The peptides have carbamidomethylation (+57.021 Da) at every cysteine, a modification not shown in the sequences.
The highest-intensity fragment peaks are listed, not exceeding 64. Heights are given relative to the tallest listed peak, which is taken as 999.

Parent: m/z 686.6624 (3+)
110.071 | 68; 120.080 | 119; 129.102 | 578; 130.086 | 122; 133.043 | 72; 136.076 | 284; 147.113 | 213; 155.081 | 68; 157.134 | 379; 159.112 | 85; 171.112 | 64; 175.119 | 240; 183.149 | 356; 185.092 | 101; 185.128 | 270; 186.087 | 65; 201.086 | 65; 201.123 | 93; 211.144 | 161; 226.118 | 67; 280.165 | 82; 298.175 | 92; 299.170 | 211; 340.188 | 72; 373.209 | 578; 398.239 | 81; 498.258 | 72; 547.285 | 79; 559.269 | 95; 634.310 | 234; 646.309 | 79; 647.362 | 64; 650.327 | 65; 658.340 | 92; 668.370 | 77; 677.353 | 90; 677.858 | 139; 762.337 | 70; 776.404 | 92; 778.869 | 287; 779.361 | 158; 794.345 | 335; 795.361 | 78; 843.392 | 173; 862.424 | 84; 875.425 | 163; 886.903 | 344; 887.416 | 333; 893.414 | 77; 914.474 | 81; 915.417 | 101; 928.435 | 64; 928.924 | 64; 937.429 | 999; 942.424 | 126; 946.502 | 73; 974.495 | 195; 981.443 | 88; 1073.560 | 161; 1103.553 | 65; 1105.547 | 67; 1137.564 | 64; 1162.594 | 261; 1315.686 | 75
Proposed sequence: ALTSEARLCYVCSGSVER
Probability: 99%
Modified residues: only the fixed ones
Monoisotopic mass: 2056.9670 Da
Explained intensity: 45%
Precursor neutral mass: 2056.965 Da
Residues whose order the peaks leave open: A1-L2, A6-Y10, G14-E17
Assignments: C(cam) immonium (133.043), Y immonium (136.076), a2+ (157.134), y1+ (175.119), b2+ (185.128), int(EA) (201.086), b4+ (373.209), y5+ (547.285), y6+ (634.310), y13++ (778.869), y7+ (794.345), y14++ (843.392), y15++ (886.903), y8+ (893.414), y16-H2O++ (928.435), y16-NH3++ (928.924), y16++ (937.429), b17++ (942.424)

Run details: Recorded for this sample: run type: standard. Fragmentation mode: HCD. These are synthetic peptides, not a digest.